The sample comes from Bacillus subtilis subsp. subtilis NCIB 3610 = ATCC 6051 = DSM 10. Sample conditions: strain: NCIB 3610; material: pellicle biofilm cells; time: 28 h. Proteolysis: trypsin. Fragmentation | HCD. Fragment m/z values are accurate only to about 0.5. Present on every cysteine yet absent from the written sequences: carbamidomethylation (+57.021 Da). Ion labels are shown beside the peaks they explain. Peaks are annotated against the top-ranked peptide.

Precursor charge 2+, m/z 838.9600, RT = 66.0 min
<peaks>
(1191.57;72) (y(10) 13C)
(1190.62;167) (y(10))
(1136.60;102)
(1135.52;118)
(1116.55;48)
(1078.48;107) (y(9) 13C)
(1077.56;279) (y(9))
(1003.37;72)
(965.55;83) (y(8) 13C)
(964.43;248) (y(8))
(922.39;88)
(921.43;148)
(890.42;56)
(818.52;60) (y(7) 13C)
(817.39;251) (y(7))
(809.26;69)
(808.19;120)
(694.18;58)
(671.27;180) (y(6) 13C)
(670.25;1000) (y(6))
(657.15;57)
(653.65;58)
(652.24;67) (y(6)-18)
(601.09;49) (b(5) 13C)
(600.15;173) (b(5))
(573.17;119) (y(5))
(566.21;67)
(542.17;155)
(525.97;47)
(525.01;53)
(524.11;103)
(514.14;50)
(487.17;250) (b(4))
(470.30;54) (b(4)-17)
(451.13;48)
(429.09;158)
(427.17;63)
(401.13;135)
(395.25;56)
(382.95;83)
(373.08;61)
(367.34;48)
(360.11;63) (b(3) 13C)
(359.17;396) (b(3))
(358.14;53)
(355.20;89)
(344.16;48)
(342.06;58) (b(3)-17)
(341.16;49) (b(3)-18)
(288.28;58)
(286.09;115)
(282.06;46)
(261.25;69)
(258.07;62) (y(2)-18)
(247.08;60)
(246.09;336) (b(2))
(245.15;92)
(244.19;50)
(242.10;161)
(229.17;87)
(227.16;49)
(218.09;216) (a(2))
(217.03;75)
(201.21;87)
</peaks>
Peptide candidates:
  NMLQIIFFPPSIEK (confidence 0.99)
Chemical formula: C80H125N17O20S
Calculated mass: 1675.9008 Da
Explained intensity: 57%
Cleavages seen: 8 of 13
Observed mass: 1675.905 Da
Residues whose order the peaks leave open: N1-M2, P10-K14